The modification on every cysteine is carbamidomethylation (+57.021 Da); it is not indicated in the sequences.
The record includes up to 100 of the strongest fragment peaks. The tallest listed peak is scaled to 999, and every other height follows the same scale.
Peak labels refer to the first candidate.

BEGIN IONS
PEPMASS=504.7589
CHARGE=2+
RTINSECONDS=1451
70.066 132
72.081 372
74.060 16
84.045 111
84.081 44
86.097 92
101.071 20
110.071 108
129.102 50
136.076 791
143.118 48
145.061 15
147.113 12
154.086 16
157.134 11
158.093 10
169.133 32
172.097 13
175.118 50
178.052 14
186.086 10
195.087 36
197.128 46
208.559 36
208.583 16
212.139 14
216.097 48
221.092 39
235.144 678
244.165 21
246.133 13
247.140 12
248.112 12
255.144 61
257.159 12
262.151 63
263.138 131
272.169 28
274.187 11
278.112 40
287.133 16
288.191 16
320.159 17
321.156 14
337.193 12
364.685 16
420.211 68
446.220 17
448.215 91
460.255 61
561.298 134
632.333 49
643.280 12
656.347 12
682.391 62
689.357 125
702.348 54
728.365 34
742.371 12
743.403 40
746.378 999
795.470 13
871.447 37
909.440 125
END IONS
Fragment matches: 175.12 y1 +R, 272.17 y2 +P, 460.26 y4 +ST, 561.30 y5 +T, 632.33 y6 +A, 689.36 y7 +G, 746.38 y8 +G, 909.44 y9 +Y, 263.14 b2 +VY, 320.16 b3 +G, 448.22 b5 +GA, 158.09 y1-NH3, 255.14 y2-NH3, 728.37 y8-H2O, 364.69 y8-H2O 2+, 446.22 y9-H2O 2+, 235.14 a2, 186.09 internal GGA, 221.09 internal YG, 278.11 internal YGG, 287.13 internal GGAT, 70.07 immonium P, 72.08 immonium V, 74.06 immonium T, 136.08 immonium Y
Peptide call: VYGGATSTPR, high
PTMs: none | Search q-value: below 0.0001 | Taxon: Amycolatopsis mediterranei | Precursor neutral mass: 1007.503 Da | Order not shown by the fragments: S7-T8

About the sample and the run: The specimen is from Amycolatopsis mediterranei S699. Experimental condition: material: cells. Protein digestion was performed with trypsin. Instrument of acquisition: Q Exactive.